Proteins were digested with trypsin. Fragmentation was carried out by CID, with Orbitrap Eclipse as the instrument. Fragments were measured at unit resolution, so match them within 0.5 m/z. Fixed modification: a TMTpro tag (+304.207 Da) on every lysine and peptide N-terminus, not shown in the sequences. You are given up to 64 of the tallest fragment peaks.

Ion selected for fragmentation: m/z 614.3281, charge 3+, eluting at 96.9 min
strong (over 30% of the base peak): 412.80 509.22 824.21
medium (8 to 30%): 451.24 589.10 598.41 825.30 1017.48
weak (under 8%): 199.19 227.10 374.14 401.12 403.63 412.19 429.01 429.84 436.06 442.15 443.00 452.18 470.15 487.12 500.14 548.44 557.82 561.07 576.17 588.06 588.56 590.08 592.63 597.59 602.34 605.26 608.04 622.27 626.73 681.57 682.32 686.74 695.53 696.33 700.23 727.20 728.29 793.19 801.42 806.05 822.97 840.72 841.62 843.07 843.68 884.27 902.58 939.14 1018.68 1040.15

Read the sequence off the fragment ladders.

For the precursor at m/z 614.3281 in charge state 3+, the neutral mass is 1839.962 Da.

y ions: C-terminus first, starting mass water plus a proton (19.018):
y1 451.24: +432.22 = K(+304.21)
y2 598.41: +147.17 = F
y3 727.20: +128.79 = E
y4 824.21: +97.01 = P
MH+ exceeds the last y ion by 1016.76, corresponding to a gap, left open

In the b series, reading runs from the N-terminus and begins at a proton (1.007):
b1 442.15: +441.14 = H with the terminal +304.21
b2 589.10: +146.95 = F
b4 801.42: +212.32 = perhaps D + P, or L/I + V (order unknown)
b6 1017.48: +216.06 = perhaps C + L/I, or D + T, or E + S (order unknown)

What the steps support is HF<212.32><216.06>PEFK; they leave the rest open.

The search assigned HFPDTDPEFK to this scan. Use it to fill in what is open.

212.32 = PD (calculated 212.080)
216.06 = TD (calculated 216.075)
Its calculated mass is 1839.965 Da, and the precursor gives 1839.962.

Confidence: near certain, 99%
Assigned peaks: 451.24 is y1 +K, 598.41 is y2 +F, 727.20 is y3 +E, 824.21 is y4 +P, 412.80 is y4++, 470.15 is y5++ +D, 626.73 is y8++ +PDT, 700.23 is y9++ +F, 442.15 is b1 +H, 589.10 is b2 +F, 801.42 is b4 +PD, 401.12 is b4++, 1017.48 is b6 +TD, 509.22 is b6++, 557.82 is b7++ +P, 622.27 is b8++ +E, 500.14 is b6-H2O++, 443.00 is b1 M+1, 452.18 is y1 M+1, 590.08 is b2 M+1, 728.29 is y3 M+1, 825.30 is y4 M+1